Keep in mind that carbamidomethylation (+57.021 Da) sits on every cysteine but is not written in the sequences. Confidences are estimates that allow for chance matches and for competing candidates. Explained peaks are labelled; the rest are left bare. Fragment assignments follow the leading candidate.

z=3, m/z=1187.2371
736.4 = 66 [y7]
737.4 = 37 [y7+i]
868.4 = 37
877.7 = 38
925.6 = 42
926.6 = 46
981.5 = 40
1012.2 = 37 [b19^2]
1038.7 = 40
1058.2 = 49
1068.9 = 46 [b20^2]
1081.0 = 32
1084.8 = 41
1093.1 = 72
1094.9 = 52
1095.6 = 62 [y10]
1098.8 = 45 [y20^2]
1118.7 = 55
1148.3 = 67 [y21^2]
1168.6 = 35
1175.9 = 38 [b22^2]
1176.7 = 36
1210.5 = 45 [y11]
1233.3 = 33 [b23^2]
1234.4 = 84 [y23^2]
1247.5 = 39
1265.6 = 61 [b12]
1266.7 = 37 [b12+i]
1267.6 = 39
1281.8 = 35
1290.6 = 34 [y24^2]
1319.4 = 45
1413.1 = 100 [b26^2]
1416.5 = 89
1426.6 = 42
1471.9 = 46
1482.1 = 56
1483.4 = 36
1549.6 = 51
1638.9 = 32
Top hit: ANVSQVMHIIGDVAGRDCVLVDDMIDTGGTLCK - good
Formula: C147H247N43O51S4; Bonds covered: 9 of 32; Measured neutral mass: 3558.689 Da; Order not shown by the fragments: A1-I9, G11-D12, A14-V19, V21-D22, M24-D26, T27-K33

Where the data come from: The protease used was trypsin. For these measurements the instrument was LTQ Orbitrap Elite and fragmentation was done by CID. Fragment m/z values are accurate only to about 0.5.